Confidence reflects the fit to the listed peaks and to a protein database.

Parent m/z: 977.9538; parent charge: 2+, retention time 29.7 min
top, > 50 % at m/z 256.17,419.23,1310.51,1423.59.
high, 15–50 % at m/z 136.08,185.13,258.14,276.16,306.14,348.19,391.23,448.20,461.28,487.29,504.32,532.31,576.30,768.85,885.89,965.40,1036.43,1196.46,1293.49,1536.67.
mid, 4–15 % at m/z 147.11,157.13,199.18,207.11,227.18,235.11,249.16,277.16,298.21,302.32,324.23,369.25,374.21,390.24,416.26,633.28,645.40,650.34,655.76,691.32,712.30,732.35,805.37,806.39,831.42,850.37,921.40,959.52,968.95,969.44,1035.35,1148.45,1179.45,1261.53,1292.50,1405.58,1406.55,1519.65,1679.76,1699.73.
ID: LAAYLINC(cam)AC(cam)NDKGDEK [99%]
Mods: carbamidomethylation on C8 and carbamidomethylation on C10
Calculated mass: 1953.8924 Da
Precursor error: +0.3 ppm
Share of listed intensity explained: 88%
Bond coverage: 14 of 16
Precursor neutral mass: 1953.893 Da
Peak annotations: 136.08: immonium Y; 147.11: y1; 157.13: a2; 185.13: b2; 199.18: internal LI-CO; 207.11: internal AY-CO; 227.18: internal LI; 235.11: internal AY; 249.16: internal YL-CO; 256.17: b3; 258.14: y2-H2O; 276.16: y2; 277.16: internal YL; 306.14: internal AAY; 348.19: internal AYL; 390.24: internal YLI; 391.23: a4; 419.23: b4; 448.20: y4; 461.28: internal AYLI; 504.32: a5; 532.31: b5; 576.30: y5; 645.40: b6; 655.76: y11²⁺; 691.32: y6; 712.30: y12²⁺; 768.85: y13²⁺; 805.37: y7; 850.37: y14²⁺; 885.89: y15²⁺; 965.40: y8; 968.95: p-H2O²⁺; 969.44: p-NH3²⁺; 1036.43: y9; 1179.45: y10-NH3; 1196.46: y10; 1292.50: y11-H2O; 1293.49: y11-NH3; 1310.51: y11; 1405.58: y12-H2O; 1406.55: y12-NH3; 1423.59: y12; 1519.65: y13-NH3; 1536.67: y13; 1679.76: b15; 1699.73: y14

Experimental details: Derived from Giardia duodenalis assemblage B. Sample conditions: strain: WBC6; material: trophozoites; genotype: wild type (untransfected); medium: modified TYI-S-33. Protease used: trypsin. The measurements used Q Exactive HF as the mass spectrometer and HCD for fragmentation.